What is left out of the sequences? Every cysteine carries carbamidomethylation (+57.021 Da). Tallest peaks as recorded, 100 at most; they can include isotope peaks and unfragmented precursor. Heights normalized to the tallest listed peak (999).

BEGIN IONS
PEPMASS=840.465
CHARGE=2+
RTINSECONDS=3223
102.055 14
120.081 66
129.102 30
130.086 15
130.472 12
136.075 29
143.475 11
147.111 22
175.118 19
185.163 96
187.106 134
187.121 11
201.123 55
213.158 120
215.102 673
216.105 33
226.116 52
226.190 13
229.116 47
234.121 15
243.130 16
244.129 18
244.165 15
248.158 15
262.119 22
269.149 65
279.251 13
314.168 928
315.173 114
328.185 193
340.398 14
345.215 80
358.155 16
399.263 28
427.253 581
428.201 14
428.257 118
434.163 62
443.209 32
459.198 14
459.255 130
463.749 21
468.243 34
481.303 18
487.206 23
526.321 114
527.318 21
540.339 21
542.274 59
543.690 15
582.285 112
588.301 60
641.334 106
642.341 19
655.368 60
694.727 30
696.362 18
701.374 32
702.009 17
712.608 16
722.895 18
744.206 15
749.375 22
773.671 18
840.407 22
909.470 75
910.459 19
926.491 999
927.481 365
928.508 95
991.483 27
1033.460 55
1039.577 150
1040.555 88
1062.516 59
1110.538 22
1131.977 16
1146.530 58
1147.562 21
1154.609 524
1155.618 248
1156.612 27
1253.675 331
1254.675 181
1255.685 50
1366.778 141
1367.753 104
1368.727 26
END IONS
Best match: DVVLVDIPQLENPTK (0.99)
Modifications: none
Formula: C75H126N18O25
Share of listed intensity explained: 77%
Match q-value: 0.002
From protein: Malate dehydrogenase (mdh, P49814)
Measured neutral mass: 1678.915 Da
Order not shown by the fragments: D1-V2, P8-Q9
Ions assigned: 102.055 [immonium E]; 129.102 [y1-H2O]; 130.086 [y1-NH3]; 147.111 [y1]; 185.163 [VL-CO internal]; 187.106 [a2]; 201.123 [DI-CO internal]; 213.158 [VL internal]; 215.102 [b2]; 216.105 [b2 M+1]; 226.116 [PQ internal]; 229.116 [DI internal]; 248.158 [y2]; 314.168 [b3]; 315.173 [b3 M+1]; 328.185 [y3-NH3]; 345.215 [y3]; 427.253 [b4]; 428.257 [b4 M+1]; 459.255 [y4]; 463.749 [y8++]; 468.243 [PQLE internal]; 526.321 [b5]; 582.285 [PQLEN internal]; 588.301 [y5]; 701.374 [y6]; 909.470 [y8-NH3]; 926.491 [y8]; 1039.577 [y9]; 1154.609 [y10]; 1155.618 [y10 M+1]; 1156.612 [y10 M+2]; 1253.675 [y11]; 1254.675 [y11 M+1]; 1255.685 [y11 M+2]; 1366.778 [y12]

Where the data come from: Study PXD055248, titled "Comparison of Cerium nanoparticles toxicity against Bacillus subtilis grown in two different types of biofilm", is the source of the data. Sample: Bacillus subtilis. Conditions of this sample: strain: NCIB3610. Digestion was done with trypsin. Spectra from Q Exactive.